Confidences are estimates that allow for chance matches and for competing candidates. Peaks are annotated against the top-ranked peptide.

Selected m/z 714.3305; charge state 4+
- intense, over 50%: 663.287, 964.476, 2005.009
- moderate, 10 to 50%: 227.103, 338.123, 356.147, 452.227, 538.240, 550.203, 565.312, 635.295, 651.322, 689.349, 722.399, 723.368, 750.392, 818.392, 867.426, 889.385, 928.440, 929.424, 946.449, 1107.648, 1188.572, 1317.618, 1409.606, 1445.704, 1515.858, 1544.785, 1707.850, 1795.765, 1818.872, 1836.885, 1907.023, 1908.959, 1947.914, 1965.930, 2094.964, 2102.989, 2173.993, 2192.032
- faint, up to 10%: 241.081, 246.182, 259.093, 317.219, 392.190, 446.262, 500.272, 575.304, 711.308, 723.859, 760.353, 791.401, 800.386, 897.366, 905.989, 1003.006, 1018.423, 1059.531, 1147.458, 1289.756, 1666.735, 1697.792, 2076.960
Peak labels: PE internal 227.10; EE-H2O internal 241.08; y2 246.18; EE internal 259.09; y3 317.22; b2 338.12; PEE internal 356.15; y4 446.26; b4-H3PO4 452.23; KEEI internal 500.27; b4 550.20; b5-H3PO4 565.31; y5 575.30; a5 635.30; b5 663.29; y6 689.35; y12 2+ 723.37; b7-H3PO4 791.40; y7-H2O 800.39; y7 818.39; b7 889.39; y8-H2O 928.44; y8-NH3 929.42; y8 946.45; b8 1018.42; y9 1059.53; b9 1147.46; y10 1188.57; y11 1317.62; b11 1409.61; y12 1445.70; y13 1544.79; b13 1666.74; b14-H3PO4 1697.79; y14 1707.85; b14 1795.77; y15-H2O 1818.87; y15 1836.89; y16-H2O 1947.91; y16 1965.93; y17-H2O 2076.96; y17 2094.96; y18-H2O 2173.99; y18 2192.03
Best match: RT(+79.97)PDLPEEEYVKEEIQENEEAVK
Chance of being right: 0.99
Chemical formula: C119H189N30O49P | Calculated mass: 2853.2957 Da | Precursor mass error: -1.0 ppm | Share of listed intensity explained: 64% | Bond coverage: 19 of 22 | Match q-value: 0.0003 | Protein: Telomeric repeat-binding factor 2-interacting protein 1 (TERF2IP, Q9NYB0) | Organism: Homo sapiens | Observed mass: 2853.293 Da

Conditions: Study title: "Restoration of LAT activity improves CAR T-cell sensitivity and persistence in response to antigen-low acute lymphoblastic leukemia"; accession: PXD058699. Sampled organism(s): Homo sapiens. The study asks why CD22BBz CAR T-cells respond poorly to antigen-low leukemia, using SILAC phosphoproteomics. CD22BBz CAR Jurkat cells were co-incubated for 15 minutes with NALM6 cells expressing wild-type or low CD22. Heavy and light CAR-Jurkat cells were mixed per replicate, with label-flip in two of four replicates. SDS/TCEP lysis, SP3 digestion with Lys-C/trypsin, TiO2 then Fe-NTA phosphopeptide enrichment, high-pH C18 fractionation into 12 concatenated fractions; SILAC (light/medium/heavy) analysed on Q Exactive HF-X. Digestion enzyme: trypsin. Data were collected on Q Exactive HF-X. Note that fragments of known charge are reported as if singly charged.